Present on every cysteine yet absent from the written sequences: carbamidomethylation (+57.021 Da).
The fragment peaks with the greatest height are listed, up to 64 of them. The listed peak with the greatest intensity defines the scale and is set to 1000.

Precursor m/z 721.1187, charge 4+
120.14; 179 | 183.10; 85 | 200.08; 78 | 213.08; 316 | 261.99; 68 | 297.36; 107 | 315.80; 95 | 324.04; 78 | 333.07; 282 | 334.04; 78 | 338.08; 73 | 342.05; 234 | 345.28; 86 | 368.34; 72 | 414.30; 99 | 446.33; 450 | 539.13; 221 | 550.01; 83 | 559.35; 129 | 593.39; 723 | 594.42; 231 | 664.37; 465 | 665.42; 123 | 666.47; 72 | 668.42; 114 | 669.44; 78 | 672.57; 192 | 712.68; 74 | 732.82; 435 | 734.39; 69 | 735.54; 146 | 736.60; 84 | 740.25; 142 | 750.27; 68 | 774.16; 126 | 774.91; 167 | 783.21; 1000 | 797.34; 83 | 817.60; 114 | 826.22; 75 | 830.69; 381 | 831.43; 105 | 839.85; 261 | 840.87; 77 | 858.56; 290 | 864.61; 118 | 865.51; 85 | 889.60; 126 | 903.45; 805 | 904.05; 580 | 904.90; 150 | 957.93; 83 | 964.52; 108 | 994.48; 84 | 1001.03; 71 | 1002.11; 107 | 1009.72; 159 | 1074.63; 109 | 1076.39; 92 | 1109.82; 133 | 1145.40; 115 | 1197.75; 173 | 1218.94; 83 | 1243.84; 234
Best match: LAVRLDEDWVHETIQPDEAAFIASR
Confidence: 99%
PTMs: none | Error: +1.8 ppm | Share of listed intensity explained: 63% | Cleavages seen: 14 of 24 | Measured neutral mass: 2880.446 Da | Residues whose order the peaks leave open: L1-D6, D8-W9, H11-E12, P16-D17, I22-A23, S24-R25
Peak annotations: 120.14: F immonium, 261.99: y2, 297.36: y5^2, 333.07: y3 or y6^2, 368.34: y7^2, 446.33: y4, 539.13: y10^2, 550.01: b9^2, 593.39: y5, 594.42: y5 M+1, 664.37: y6, 665.42: y6 M+1, 668.42: b6, 732.82: b12^2, 735.54: y7, 736.60: y7 M+1, 740.25: b19^3, 774.16: b13-H2O^2 or y14^2, 783.21: b13^2, 797.34: b7, 830.69: b14-H2O^2, 839.85: b14^2, 864.61: y8, 903.45: b15^2 or b24^3, 1009.72: b17^2, 1076.39: y10, 1109.82: b19^2, 1145.40: b20^2, 1197.75: b10, 1218.94: b21^2

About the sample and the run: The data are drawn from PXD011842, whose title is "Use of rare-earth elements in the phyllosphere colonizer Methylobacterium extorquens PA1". The sample under study is from Methylorubrum extorquens PA1. Digestion protease: trypsin. Instrument: Orbitrap Fusion, HCD. Fragment tolerance: 0.5 m/z.